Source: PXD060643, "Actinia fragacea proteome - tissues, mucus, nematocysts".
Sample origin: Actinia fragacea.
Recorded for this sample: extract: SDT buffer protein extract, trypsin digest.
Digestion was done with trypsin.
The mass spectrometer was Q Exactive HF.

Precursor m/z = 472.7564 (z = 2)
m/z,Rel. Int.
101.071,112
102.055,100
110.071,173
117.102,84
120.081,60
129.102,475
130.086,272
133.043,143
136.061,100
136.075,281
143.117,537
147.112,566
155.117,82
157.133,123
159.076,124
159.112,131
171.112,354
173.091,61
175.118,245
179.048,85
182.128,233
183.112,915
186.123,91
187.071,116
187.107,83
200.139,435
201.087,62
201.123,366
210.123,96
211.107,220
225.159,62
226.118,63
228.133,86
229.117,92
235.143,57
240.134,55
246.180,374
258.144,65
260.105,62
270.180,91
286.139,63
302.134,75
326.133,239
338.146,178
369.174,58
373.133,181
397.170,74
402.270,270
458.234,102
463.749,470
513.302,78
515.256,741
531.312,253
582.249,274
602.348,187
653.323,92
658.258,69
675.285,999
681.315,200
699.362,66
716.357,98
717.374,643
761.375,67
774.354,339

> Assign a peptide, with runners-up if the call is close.
QVDAEGVVK, probability 99%

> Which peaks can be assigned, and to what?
{"717.374": "y7", "147.112": "y1", "129.102": "y1-18", "463.749": "precursor-18^2", "200.139": "a2", "246.180": "y2", "582.249": "b6-18", "130.086": "y1-17", "402.270": "y4", "531.312": "y5", "326.133": "b3-17", "211.107": "b2-17", "681.315": "b7-18", "602.348": "y6", "373.133": "int. DAEG", "101.071": "a1", "102.055": "immonium E", "210.123": "b2-18", "228.133": "b2", "513.302": "y5-18", "397.170": "b4-17", "699.362": "y7-18", "286.139": "int. VDA"}

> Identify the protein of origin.
A disintegrin and metalloproteinase with thrombospondin motifs 18-like (LOC116295494, A0A6P8HS17, Actinia tenebrosa), residues 954 to 962.

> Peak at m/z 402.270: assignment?
Assignment for m/z 402.270: y4, i.e. the last 4 residues (GVVK), charge 1+.